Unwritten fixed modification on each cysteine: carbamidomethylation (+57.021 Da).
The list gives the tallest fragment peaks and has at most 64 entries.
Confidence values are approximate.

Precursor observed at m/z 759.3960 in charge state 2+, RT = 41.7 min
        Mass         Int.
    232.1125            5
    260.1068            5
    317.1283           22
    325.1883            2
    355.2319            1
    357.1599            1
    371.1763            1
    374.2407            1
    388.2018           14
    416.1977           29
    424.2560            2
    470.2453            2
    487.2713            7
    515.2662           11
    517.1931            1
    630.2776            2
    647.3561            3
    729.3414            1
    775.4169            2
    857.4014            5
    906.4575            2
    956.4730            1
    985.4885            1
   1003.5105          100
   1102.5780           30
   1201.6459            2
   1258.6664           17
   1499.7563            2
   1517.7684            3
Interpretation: CVGVVPMQCLQVK - 90%
Elemental formula: C64H112N18O18S3; Calculated monoisotopic mass: 1516.7564 Da; Share of listed intensity explained: 93%; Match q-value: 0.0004; Neutral mass: 1516.777 Da; Cleavage: one end was not made by the enzyme
Peak annotations:
* 232.1125 = a2
* 260.1068 = b2
* 317.1283 = b3
* 355.2319 = int. VGVV
* 357.1599 = int. PMQ
* 374.2407 = y3
* 388.2018 = a4
* 416.1977 = b4
* 487.2713 = a5
* 515.2662 = b5
* 517.1931 = int. PMQC
* 630.2776 = int. PMQCL
* 647.3561 = y5
* 775.4169 = y6
* 906.4575 = y7
* 1003.5105 = y8
* 1102.5780 = y9
* 1201.6459 = y10
* 1258.6664 = y11
* 1517.7684 = p

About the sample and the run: The sample comes from Chryseobacterium nematophagum. Sample details: material: culture supernatant (secreted proteins); genotype: wild type; time: overnight culture; extract: TCA precipitation. Digestion: trypsin. Source instrument: timsTOF HT.